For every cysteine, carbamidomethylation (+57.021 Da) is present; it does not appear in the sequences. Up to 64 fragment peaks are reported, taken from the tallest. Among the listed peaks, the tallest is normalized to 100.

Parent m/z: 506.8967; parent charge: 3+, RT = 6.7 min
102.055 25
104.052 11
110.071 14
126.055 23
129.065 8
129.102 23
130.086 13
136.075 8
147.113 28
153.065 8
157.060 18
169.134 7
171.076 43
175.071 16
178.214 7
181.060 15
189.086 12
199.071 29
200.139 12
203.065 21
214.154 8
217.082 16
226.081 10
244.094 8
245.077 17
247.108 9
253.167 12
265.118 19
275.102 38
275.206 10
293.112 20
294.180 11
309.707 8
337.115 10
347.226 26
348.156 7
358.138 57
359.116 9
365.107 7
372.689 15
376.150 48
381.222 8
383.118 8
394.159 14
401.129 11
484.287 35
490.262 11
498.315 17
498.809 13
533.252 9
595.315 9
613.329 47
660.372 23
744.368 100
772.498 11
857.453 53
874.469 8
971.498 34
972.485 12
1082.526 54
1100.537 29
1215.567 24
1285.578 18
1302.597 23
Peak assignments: y1 147.113; y3 347.226; y4 484.287; y5 613.329; y6 744.368; y6++ 372.689; y7 857.453; y8 971.498; y9 1100.537; y10 1215.567; y11 1302.597; b2 217.082; y1-H2O 129.102; y1-NH3 130.086; y5-H2O 595.315; y9-H2O 1082.526; y11-NH3 1285.578; b2-H2O 199.071; b4-H2O 401.129; a1 102.055; a2 189.086; internal SS-H2O 157.060; internal SS 175.071; internal SD 203.065; internal EN-H2O 226.081; internal EN 244.094; internal DE 245.077; internal DEN 359.116; immonium M 104.052; immonium H 110.071
Peptide matches: {"ESSDENLMEHSLK": "99%"}
Error: +1.0 ppm | Share of listed intensity explained: 59%

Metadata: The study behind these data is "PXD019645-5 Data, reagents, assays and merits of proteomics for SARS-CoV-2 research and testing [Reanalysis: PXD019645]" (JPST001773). The digesting enzyme was trypsin. Mass spectrometer used: Orbitrap Fusion Lumos.